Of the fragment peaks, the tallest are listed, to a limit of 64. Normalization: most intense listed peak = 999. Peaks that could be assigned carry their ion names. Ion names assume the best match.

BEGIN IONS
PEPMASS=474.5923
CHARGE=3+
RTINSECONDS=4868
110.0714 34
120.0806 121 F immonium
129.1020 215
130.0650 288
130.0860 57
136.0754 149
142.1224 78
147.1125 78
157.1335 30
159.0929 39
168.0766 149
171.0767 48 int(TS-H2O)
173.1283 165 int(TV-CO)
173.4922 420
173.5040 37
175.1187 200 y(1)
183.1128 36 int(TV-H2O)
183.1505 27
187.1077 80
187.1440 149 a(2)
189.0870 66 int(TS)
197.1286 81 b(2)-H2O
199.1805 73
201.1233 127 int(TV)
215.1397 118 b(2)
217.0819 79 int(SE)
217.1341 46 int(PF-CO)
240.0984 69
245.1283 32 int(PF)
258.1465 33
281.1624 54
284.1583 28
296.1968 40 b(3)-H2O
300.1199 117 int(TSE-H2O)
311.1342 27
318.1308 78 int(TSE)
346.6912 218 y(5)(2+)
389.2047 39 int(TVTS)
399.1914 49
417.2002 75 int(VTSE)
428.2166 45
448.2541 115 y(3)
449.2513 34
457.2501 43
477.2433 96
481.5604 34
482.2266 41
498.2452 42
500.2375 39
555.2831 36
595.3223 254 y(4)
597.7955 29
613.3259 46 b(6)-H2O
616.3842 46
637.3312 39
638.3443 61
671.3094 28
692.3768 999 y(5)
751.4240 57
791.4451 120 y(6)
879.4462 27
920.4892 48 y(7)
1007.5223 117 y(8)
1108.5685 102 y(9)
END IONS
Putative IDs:
1) ITVTSEVPFSK[Carboxymethyl]R (prob. 0.75)
2) something unlisted (prob. 0.25)
Measured neutral mass: 1420.755 Da

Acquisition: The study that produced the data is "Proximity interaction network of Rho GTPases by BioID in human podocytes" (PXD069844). The sample analysed here came from Homo sapiens. Recorded for this sample: material: immortalized podocytes, streptavidin pulldown; treatment: BioID bait Cdc42; genotype: wild type. Proteolytic enzyme: trypsin. Acquisition was done on Orbitrap Fusion.